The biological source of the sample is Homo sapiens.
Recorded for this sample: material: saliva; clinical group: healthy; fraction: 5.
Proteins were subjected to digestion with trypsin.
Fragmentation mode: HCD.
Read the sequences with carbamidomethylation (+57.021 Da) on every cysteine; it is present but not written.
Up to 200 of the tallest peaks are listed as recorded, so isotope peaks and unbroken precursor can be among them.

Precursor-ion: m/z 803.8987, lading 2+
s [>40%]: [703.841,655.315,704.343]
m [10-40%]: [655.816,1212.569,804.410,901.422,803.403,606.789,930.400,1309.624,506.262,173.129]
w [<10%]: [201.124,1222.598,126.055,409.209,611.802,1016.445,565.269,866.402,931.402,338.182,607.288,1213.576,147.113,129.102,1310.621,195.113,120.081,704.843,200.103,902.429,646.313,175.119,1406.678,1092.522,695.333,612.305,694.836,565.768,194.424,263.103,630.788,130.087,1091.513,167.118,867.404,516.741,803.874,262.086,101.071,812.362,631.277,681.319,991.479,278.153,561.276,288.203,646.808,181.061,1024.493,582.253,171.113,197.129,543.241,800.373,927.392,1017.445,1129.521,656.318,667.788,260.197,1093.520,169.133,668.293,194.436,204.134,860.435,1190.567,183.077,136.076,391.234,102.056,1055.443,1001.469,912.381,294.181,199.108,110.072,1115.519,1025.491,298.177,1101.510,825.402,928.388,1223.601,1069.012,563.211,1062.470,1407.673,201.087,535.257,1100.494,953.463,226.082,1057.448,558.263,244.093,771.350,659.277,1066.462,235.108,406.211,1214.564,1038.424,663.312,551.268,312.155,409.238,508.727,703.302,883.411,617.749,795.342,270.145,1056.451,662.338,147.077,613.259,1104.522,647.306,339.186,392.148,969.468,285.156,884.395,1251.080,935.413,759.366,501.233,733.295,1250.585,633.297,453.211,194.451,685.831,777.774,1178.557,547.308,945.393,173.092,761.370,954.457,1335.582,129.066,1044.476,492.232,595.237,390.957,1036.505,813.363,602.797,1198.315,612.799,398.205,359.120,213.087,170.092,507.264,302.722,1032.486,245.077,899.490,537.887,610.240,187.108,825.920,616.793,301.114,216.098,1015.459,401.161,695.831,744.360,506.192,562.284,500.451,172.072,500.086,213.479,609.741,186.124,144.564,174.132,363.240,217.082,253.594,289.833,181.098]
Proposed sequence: TVPPPVN(deam)THQEQMK
Assignment confidence: confident, 99%
Molecular formula: C69H111N19O23S; Mass error: +0.5 ppm
Annotation: 101.07 (imm(Q)), 102.06 (imm(E)), 110.07 (imm(H)), 129.10 (y1-18), 130.09 (y1-17), 147.11 (y1), 167.12 (internal-PP-28), 169.13 (internal-VP-28), 173.13 (a2), 174.13 (a2 isotope), 195.11 (internal-PP), 197.13 (internal-VP), 201.12 (b2), 217.08 (internal-N(deam)T), 278.15 (y2), 294.18 (internal-VPP), 298.18 (b3), 312.16 (internal-PVN(deam)), 391.23 (internal-VPPP), 406.21 (y3), 409.21 (internal-PPVN(deam)), 453.21 (internal-VN(deam)TH), 506.26 (internal-PPPVN(deam)), 507.26 (internal-PPPVN(deam) isotope), 508.73 (y8^2), 535.26 (y4), 558.26 (y9^2), 606.79 (y10^2), 607.29 (y10^2 isotope), 646.31 (y11-18^2), 655.32 (y11^2), 655.82 (y11^2 isotope), 656.32 (y11^2 2nd isotope), 663.31 (y5), 694.84 (y12-18^2), 695.33 (y12-17^2), 695.83 (y12-17^2 isotope), 703.84 (y12^2), 704.34 (y12^2 isotope), 704.84 (y12^2 2nd isotope), 800.37 (y6), 883.41 (y7-18), 884.40 (y7-17), 901.42 (y7), 902.43 (y7 isotope), 1016.45 (y8), 1017.45 (y8 isotope), 1115.52 (y9), 1212.57 (y10), 1213.58 (y10 isotope), 1309.62 (y11), 1310.62 (y11 isotope), 1406.68 (y12), 1407.67 (y12 isotope)